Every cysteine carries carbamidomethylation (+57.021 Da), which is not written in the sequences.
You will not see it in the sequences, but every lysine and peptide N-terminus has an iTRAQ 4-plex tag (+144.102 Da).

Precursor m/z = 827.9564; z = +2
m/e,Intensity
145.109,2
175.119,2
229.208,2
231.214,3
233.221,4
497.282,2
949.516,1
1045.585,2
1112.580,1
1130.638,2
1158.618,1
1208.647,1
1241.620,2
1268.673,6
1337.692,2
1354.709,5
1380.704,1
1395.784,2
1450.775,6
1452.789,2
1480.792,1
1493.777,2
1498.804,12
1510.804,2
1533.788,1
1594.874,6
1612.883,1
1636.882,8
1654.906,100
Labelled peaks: 175.119: y1 +R | 497.282: y5 | 1158.618: b7 | 1480.792: b11 | 1380.704: y11-17 | 1130.638: a7 | 1654.906: p | 145.109: whole tag
Possible peptides: {"IEYSNLKPPAGR with a sodium ion in place of a proton (+21.982 Da); the site is not settled": "less likely, 35%"}
Observed mass: 1653.898 Da

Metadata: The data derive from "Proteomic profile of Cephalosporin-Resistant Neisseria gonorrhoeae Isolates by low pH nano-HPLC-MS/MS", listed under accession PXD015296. The origin of the sample is Neisseria gonorrhoeae. Sample conditions: material: cells; medium: GC agar; time: 20 h growth; extract: whole-cell lysate, tryptic peptides; itraq channels: reference strain ATCC 49226 (114) and three cephalosporin-resistant clinical isolates (115, 116, 117). The protease used was trypsin. Spectra from Q Exactive.